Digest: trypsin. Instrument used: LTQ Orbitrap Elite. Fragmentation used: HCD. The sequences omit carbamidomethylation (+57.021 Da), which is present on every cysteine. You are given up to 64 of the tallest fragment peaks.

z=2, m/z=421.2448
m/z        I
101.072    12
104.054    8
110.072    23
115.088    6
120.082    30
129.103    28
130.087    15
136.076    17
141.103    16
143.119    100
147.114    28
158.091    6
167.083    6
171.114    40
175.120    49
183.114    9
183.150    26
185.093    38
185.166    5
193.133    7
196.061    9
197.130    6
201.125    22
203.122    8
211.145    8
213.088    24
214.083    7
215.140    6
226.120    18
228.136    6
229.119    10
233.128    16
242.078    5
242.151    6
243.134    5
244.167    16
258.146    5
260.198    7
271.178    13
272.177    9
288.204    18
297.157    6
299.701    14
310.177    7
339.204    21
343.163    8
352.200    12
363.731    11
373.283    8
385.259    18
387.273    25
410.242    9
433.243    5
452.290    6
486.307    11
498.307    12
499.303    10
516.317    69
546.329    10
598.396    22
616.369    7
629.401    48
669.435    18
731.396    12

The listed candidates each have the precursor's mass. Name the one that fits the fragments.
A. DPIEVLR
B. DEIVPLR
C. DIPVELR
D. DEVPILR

Chosen: A (DPIEVLR). A count of matched b and y ions gives 7 for A, 4 for B, 5 for C and 3 for D.

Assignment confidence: 0.99
Identified fragments: 516.317 [y4], 175.120 [y1], 629.401 [y5], 185.093 [a2], 387.273 [y3], 213.088 [b2], 288.204 [y2], 271.178 [y2-NH3], 498.307 [y4-H2O], 363.731 [y6^2], 158.091 [y1-NH3]